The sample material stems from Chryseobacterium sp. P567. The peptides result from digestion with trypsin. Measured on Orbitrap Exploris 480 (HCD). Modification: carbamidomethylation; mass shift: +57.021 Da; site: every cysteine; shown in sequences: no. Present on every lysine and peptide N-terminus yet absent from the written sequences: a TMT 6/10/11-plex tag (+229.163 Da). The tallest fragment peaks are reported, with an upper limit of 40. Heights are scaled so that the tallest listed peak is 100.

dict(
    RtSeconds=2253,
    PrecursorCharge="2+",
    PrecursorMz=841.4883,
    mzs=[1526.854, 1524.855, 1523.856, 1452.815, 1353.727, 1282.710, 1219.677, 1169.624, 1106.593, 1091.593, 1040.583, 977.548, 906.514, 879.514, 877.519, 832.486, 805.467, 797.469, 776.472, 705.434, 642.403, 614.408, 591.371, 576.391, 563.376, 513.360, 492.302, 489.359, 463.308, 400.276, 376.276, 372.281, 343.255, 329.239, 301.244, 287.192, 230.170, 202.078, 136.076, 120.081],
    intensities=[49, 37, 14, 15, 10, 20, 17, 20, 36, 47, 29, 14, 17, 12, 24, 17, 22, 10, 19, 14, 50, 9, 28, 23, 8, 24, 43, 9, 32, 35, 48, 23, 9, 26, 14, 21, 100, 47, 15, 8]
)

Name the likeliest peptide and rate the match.
VYVPDENFLK
Estimated probability: 90%

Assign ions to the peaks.
F immonium at 120.081, Y immonium at 136.076, whole tag at 230.170, a1+ at 301.244, b1+ at 329.239, y1+ at 376.276, y2+ at 489.359, b2+ at 492.302, a3+ at 563.376, b3+ at 591.371, y5+ at 879.514, y7+ at 1091.593, y9+ at 1353.727

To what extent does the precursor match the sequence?
The m/z should be 841.4819 in theory, so the error is +7.6 ppm.

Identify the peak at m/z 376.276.
The peak at m/z 376.276 is y1+: the last residue (K), charge 1+.

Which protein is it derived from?
ornithine aminotransferase (rocD, A0AAD0YWK2, Chryseobacterium indologenes), residues 210 to 219.